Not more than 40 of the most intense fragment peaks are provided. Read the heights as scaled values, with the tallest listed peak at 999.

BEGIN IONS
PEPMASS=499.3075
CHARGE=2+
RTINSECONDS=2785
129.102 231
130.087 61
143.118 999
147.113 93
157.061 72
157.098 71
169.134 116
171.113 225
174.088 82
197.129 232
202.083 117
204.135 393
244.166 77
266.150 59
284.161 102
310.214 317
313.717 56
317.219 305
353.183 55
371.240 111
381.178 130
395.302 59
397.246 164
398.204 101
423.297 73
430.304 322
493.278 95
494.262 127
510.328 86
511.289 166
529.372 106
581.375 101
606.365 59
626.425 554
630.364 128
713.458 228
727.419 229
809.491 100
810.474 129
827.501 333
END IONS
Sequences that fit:
- GLNSPVLIGK, probability 0.99
Formula: C45H80N12O13 | Cleavages seen: 8 of 9 | Protein: Beta-alanine-activating enzyme (AASDH, Q4L235) | Location: 721-730 | Species: Homo sapiens | Neutral mass: 996.600 Da | Residues the ladder does not order: G1-L2
Assigned peaks: 129.10 = y1-H2O; 130.09 = y1-NH3; 143.12 = a2; 147.11 = y1; 169.13 = int(PV-CO); 171.11 = b2; 174.09 = int(NS-CO); 197.13 = int(PV); 202.08 = int(NS); 204.14 = y2; 266.15 = int(SPV-H2O); 284.16 = int(SPV); 310.21 = int(PVL); 313.72 = y6²⁺; 317.22 = y3; 397.25 = int(SPVL); 398.20 = int(NSPV); 423.30 = int(PVLI); 430.30 = y4; 529.37 = y5; 626.43 = y6; 713.46 = y7; 809.49 = y8-H2O; 810.47 = y8-NH3; 827.50 = y8

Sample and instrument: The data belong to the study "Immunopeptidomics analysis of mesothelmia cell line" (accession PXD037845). The biological source of the sample is Homo sapiens. No enzymatic digestion preceded the measurement of these peptides. The instrument was Orbitrap Fusion.